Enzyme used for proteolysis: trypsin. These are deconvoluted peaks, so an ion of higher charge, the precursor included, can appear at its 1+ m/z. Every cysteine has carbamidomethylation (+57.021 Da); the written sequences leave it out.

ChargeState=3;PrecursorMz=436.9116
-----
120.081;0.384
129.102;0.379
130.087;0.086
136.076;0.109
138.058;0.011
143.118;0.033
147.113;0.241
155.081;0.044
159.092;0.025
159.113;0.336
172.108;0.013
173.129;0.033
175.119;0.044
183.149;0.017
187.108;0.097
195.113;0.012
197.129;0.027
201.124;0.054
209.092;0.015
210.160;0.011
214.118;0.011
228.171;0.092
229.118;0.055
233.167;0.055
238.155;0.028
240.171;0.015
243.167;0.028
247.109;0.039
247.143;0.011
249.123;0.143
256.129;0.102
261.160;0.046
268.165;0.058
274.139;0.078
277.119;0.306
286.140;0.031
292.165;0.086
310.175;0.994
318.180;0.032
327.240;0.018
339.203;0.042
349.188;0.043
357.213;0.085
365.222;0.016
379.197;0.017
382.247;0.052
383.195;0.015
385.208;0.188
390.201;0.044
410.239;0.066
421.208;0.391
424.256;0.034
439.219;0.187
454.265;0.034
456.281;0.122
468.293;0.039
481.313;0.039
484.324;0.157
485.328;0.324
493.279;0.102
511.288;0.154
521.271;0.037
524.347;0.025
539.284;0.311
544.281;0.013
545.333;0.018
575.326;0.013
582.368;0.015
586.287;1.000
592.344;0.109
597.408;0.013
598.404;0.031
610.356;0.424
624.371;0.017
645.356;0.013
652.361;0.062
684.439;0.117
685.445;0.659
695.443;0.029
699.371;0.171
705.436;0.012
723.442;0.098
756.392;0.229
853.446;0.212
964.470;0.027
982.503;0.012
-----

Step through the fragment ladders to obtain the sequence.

The precursor at m/z 436.9116, charge 3+, has a neutral mass of 1307.713 Da.

The y series goes from the C-terminus, and its starting value is water plus a proton (19.018):
y1 147.113: +128.095 = K
y2 310.175: +163.062 = Y
y3 439.219: +129.044 = E
y4 586.287: +147.068 = F
y5 699.371: +113.084 = L/I
y6 756.392: +57.021 = G
y7 853.446: +97.054 = P
From the end of the y ladder to the whole peptide (MH+): 455.27 = unidentified residues

Series: b; read from: N-terminus; start: a proton (1.007):
b2 228.171: +227.164 = possibly K + V
b3 327.240: +99.069 = V
b4 456.281: +129.041 = E
b6 610.356: +154.075 = possibly G + P
b7 723.442: +113.086 = L/I

Together the steps give {227.164}VEPGLFEYK, with each open stretch written as its mass. L is written for L/I.

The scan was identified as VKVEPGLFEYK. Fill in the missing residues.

227.164 Da is VK, whose residues add up to 227.163.
Peptide mass: 1307.713 Da (calculated).

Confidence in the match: near certain, 99%
Peaks accounted for: {"y(4)": 586.287, "y(2)": 310.175, "b(6)": 610.356, "y(3)-H2O": 421.208, "immonium F": 120.081, "y(1)-H2O": 129.102, "FE internal": 277.119, "y(1)": 147.113, "y(6)": 756.392, "y(7)": 853.446, "y(3)": 439.219, "y(5)": 699.371, "FE-CO internal": 249.123, "b(4)": 456.281, "immonium Y": 136.076, "b(6)-H2O": 592.344, "b(7)": 723.442, "b(2)": 228.171, "y(1)-NH3": 130.087, "y(2)-H2O": 292.165, "KVE internal": 357.213, "b(5)-H2O²⁺": 268.165, "LF-CO internal": 233.167, "VE internal": 229.118, "VE-CO internal": 201.124, "LF internal": 261.160, "LFE internal": 390.201, "PG internal": 155.081, "KVE-H2O internal": 339.203, "KVEP internal": 454.265, "GLF internal": 318.180, "a(7)": 695.443, "y(8)-H2O": 964.470, "b(3)": 327.240, "VEPG internal": 383.195, "PGLFE internal": 544.281, "b(7)-H2O": 705.436, "b(2)-H2O": 210.160}